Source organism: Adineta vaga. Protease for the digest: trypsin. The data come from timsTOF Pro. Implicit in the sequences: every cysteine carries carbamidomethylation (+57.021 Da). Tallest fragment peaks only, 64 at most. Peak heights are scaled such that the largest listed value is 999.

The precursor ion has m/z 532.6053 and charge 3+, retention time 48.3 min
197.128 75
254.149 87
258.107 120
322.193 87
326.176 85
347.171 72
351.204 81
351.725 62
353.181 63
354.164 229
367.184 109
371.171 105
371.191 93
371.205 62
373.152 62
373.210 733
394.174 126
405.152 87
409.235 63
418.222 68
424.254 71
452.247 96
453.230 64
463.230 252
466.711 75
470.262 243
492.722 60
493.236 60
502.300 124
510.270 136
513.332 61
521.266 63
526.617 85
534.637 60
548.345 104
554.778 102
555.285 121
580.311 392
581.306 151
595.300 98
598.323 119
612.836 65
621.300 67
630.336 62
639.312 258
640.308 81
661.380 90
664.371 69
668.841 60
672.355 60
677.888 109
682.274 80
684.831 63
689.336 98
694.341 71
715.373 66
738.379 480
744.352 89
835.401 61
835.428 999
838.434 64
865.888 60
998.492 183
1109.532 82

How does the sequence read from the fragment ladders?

Neutral mass 1594.794 Da (precursor m/z 532.6053, 3+).

In the y series, reading runs from the C-terminus and begins at water plus a proton (19.018):
y ion 373.210: +354.192 = residues not identified by this step
y ion 510.270: +137.060 = H
y ion 639.312: +129.042 = E
y ion 738.379: +99.067 = V
y ion 835.428: +97.049 = P
y ion 998.492: +163.064 = Y
What remains between the final y ion and the whole peptide (MH+)? 597.31 = residues not identified by this step

b ions in order from the N-terminus, measured from a proton (1.007):
b2 258.107: +257.100 = possibly A + W, or C(+57.02) + P, or E + Q (order not shown)
b3 371.191: +113.084 = L/I
b4 470.262: +99.071 = V
b5 598.323: +128.061 = Q

The steps fix {257.100}LVQYPVEH{354.192}, where a mass stands for residues that they leave open. Mass does not tell L from I, so L stands for either.

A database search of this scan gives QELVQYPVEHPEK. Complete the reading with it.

257.100: QE, 257.101 by calculation
354.192: PEK, 354.190 by calculation
Whole peptide: calculated 1594.799 Da, measured 1594.794.

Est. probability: 0.99
Fragment ions: y3 at 373.210, y4 at 510.270, y5 at 639.312, y6 at 738.379, y7 at 835.428, y7++ at 418.222, y8 at 998.492, b2 at 258.107, b3 at 371.191, b4 at 470.262, b5 at 598.323, y4-NH3 at 493.236, y5-H2O at 621.300, y9-NH3 at 1109.532, y9-H2O++ at 554.778, b3-H2O at 353.181, b3-NH3 at 354.164, b4-H2O at 452.247, b4-NH3 at 453.230, b5-H2O at 580.311, b6-NH3 at 744.352, int PV at 197.128, int PVEH at 463.230